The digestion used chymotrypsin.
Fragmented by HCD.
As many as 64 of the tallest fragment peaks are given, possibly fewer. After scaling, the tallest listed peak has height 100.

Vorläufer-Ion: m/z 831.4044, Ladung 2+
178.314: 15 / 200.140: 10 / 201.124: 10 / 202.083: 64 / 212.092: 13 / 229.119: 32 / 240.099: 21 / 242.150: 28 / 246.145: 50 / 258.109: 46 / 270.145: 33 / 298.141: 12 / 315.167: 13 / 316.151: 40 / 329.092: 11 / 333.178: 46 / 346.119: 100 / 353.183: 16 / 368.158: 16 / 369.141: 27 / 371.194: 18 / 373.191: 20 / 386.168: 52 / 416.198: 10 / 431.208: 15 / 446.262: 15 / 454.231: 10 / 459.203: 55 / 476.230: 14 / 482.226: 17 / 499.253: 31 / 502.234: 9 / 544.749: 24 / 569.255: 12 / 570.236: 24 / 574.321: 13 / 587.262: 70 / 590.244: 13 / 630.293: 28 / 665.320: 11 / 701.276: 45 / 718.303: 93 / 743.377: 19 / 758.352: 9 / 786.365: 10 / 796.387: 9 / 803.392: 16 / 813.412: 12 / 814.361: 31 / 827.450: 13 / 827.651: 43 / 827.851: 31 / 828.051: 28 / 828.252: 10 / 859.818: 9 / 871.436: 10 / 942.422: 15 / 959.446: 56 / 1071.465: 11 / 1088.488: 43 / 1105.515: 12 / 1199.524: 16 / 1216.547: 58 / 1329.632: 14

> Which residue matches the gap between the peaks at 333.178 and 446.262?
The observed gap, 113.084, agrees with the residue mass of leucine or isoleucine (L/I), 113.084.

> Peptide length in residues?
It has 14 residues.

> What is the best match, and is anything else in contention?
C[+57.0215]GQLQMIQEQISNL (confidence 0.99)

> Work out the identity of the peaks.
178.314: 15 ? / 200.140: 10 ? / 201.124: 10 int IS / 202.083: 64 int SN / 212.092: 13 ? / 229.119: 32 y2-NH3 / 240.099: 21 int QE-H2O / 242.150: 28 int QL / 246.145: 50 y2 / 258.109: 46 int QE / 270.145: 33 ? / 298.141: 12 ? / 315.167: 13 y3-H2O / 316.151: 40 y3-NH3 / 329.092: 11 b3-NH3 / 333.178: 46 y3 / 346.119: 100 b3 / 353.183: 16 int IQE-H2O / 368.158: 16 int QEQ-H2O / 369.141: 27 ? / 371.194: 18 int IQE / 373.191: 20 int LQM / 386.168: 52 int QEQ / 416.198: 10 ? / 431.208: 15 a4 / 446.262: 15 y4 / 454.231: 10 ? / 459.203: 55 b4 / 476.230: 14 ? / 482.226: 17 ? / 499.253: 31 int IQEQ / 502.234: 9 int MIQE / 544.749: 24 ? / 569.255: 12 b5-H2O / 570.236: 24 b5-NH3 / 574.321: 13 y5 / 587.262: 70 b5 / 590.244: 13 ? / 630.293: 28 ? / 665.320: 11 ? / 701.276: 45 b6-NH3 / 718.303: 93 b6 / 743.377: 19 ? / 758.352: 9 ? / 786.365: 10 ? / 796.387: 9 ? / 803.392: 16 ? / 813.412: 12 y7-H2O / 814.361: 31 b7-NH3 / 827.450: 13 ? / 827.651: 43 ? / 827.851: 31 ? / 828.051: 28 ? / 828.252: 10 ? / 859.818: 9 ? / 871.436: 10 ? / 942.422: 15 b8-NH3 / 959.446: 56 b8 / 1071.465: 11 b9-NH3 / 1088.488: 43 b9 / 1105.515: 12 ? / 1199.524: 16 b10-NH3 / 1216.547: 58 b10 / 1329.632: 14 b11

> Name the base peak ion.
m/z: 346.119 | Ion: b3 | Description: the first 3 residues (CGQ), charge 1+

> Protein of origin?
Keratin, type I cytoskeletal 9 (KRT9, P35527), residues 406 to 419.

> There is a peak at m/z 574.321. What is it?
Identity of m/z 574.321: y5 - the last 5 residues (QISNL), charge 1+.